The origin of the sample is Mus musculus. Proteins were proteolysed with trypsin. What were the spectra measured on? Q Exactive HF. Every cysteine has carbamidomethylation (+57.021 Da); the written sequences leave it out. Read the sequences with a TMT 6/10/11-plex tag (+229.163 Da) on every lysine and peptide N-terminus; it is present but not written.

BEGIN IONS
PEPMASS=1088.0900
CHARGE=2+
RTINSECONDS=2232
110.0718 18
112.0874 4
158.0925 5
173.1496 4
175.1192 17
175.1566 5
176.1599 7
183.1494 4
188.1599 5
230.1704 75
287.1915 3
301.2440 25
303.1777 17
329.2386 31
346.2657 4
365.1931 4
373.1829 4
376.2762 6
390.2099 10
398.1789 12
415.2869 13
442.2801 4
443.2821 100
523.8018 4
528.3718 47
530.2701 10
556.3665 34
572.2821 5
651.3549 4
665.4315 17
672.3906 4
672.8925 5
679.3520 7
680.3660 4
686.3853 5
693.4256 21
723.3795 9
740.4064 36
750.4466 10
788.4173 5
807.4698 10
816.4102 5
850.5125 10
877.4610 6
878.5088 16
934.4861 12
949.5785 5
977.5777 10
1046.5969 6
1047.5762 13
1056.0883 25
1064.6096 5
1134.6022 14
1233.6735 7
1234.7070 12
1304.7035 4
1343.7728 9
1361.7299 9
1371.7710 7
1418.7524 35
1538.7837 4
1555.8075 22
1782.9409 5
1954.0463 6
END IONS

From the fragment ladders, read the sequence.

The precursor sits at m/z 1088.0900 with charge 2+, so the neutral mass is 2174.165 Da.

Starting from water plus a proton (19.018), the y series reads from the C-terminus:
y1 175.1192: +156.1014 = R
y 303.1777: +128.0585 = a gap that could be Q, or A + G
y 390.2099: +87.0322 = S
Last y ion to whole peptide (MH+): 1784.96 = a stretch of undetermined residues

b ladder, starting at 1.007 for a proton, read from the N-terminus:
b1 329.2386: +328.2313 = V with the terminal +229.16
b2 443.2821: +114.0435 = N
b3 556.3665: +113.0844 = L/I
b4 693.4256: +137.0591 = H
b5 750.4466: +57.0210 = G
b6 807.4698: +57.0232 = G
b7 878.5088: +71.0390 = A
b8 977.5777: +99.0689 = V
b9 1064.6096: +87.0319 = S
b11 1234.7070: +170.0974 = a gap that could be A + V, or G + L/I
b12 1371.7710: +137.0640 = H

Joining the ladders at b 1371.7710 and y 390.2099: 414.20 = a stretch of undetermined residues

So far the sequence reads VNLHGGAVS<gap 170.0974>H<gap 414.20>S<gap 128.0585>R, with masses in place of the unread parts. Each L may be isoleucine.

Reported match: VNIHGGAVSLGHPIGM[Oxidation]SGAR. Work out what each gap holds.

170.0974 Da is LG, whose residues add up to 170.106.
414.20 Da is PIGM[Oxidation], whose residues add up to 414.194.
128.0585 Da is GA, whose residues add up to 128.059.
The whole peptide comes to 2174.158 Da, against 2174.165 measured.

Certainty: near certain, 99%
Explained peaks: 110.0718 imm(H) | 112.0874 imm(R-NH3) | 158.0925 y1-NH3 | 175.1192 y1 | 230.1704 intact tag | 301.2440 a1 | 303.1777 y3 | 329.2386 b1 | 365.1931 internal-NIH | 373.1829 y4-NH3 | 390.2099 y4 | 415.2869 a2 | 443.2821 b2 | 528.3718 a3 | 530.2701 y6-CH4SO | 556.3665 b3 | 665.4315 a4 | 686.3853 b12(2+) | 693.4256 b4 | 740.4064 y8-CH4SO | 750.4466 b5 | 807.4698 b6 | 850.5125 a7 | 877.4610 y9-CH4SO | 878.5088 b7 | 934.4861 y10-CH4SO | 949.5785 a8 | 977.5777 b8 | 1046.5969 b9-H2O | 1047.5762 b9-NH3 | 1056.0883 precursor-CH4SO(2+) | 1064.6096 b9 | 1134.6022 y12-CH4SO | 1233.6735 y13-CH4SO | 1234.7070 b11 | 1304.7035 y14-CH4SO | 1343.7728 a12 | 1361.7299 y15-CH4SO | 1371.7710 b12 | 1418.7524 y16-CH4SO | 1555.8075 y17-CH4SO | 1782.9409 y19-CH4SO